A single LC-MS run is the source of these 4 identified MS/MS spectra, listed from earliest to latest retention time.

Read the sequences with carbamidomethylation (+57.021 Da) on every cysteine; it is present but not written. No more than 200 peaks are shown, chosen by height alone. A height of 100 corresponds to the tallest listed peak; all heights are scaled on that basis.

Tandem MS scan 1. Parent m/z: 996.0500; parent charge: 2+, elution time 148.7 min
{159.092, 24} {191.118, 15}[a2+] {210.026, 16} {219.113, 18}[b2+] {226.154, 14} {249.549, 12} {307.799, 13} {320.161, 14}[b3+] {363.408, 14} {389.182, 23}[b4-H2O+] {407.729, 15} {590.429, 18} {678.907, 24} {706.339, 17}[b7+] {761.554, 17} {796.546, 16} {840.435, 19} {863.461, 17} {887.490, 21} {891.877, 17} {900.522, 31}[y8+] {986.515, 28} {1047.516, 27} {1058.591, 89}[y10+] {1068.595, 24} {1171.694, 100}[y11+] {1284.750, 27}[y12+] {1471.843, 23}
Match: AFTSLDALLGTGLRLEGQK selected as M+1
Confidence in the match: highly likely

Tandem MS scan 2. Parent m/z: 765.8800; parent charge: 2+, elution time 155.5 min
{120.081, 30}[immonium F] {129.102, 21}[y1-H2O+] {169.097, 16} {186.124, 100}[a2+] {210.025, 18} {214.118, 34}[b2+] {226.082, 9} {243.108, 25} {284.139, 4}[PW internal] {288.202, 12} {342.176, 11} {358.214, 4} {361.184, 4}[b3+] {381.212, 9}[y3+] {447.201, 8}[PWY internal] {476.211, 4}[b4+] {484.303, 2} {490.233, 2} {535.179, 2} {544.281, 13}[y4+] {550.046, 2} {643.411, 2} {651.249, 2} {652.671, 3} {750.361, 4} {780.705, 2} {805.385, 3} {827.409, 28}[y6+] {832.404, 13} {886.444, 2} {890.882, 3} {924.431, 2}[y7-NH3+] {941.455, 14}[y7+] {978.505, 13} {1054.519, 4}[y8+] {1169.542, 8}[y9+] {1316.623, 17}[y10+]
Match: NVFDLNPWYFSK selected as M+1
Confidence in the match: almost certain

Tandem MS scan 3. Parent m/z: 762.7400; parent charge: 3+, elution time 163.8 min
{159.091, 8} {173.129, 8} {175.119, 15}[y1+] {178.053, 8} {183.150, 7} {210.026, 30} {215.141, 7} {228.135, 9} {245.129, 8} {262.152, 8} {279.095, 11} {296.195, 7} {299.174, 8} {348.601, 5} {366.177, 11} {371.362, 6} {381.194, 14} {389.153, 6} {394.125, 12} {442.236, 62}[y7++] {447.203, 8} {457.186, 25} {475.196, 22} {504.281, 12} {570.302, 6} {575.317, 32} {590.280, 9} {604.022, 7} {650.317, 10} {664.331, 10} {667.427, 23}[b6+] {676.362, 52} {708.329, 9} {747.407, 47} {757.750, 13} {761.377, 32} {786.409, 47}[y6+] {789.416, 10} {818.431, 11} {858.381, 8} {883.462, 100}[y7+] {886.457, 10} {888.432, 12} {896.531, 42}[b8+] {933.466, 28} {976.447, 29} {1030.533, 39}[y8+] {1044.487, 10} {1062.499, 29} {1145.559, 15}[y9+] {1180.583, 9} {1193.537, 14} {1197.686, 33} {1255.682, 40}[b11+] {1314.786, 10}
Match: GRLNLLTQLMDFPPVHMFR selected as M+1
Confidence in the match: highly likely

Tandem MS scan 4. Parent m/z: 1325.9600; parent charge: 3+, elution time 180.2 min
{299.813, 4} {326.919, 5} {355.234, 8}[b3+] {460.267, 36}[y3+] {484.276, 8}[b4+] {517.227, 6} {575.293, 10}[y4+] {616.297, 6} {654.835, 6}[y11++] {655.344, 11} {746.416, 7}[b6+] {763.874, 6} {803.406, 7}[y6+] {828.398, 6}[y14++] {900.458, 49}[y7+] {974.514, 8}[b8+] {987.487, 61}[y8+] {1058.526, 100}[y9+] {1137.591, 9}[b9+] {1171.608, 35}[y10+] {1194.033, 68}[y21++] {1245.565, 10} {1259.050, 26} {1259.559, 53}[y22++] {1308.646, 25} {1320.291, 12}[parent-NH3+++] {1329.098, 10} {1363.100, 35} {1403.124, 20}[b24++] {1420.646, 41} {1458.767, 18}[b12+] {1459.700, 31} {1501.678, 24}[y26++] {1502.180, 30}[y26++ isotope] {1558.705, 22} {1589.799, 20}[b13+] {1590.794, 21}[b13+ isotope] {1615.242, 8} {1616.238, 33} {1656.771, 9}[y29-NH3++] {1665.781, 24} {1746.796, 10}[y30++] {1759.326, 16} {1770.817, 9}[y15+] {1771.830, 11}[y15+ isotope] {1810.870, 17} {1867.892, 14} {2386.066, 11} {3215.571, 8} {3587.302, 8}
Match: LQLEYVDLYLAHMPAAFN(deam)DDMSEHIASPVEDVWR
Confidence in the match: highly likely

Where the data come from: organism=Caenorhabditis elegans. About 4000 worms per sample lysed with a TissueLyser II, in-solution tryptic digestion, micro-SPE clean-up, LC-MS/MS on a Q Exactive. Conditions of this sample: material: whole worms; extract: tryptic digest of worm lysate. The digestion used trypsin. These spectra were measured on Q Exactive.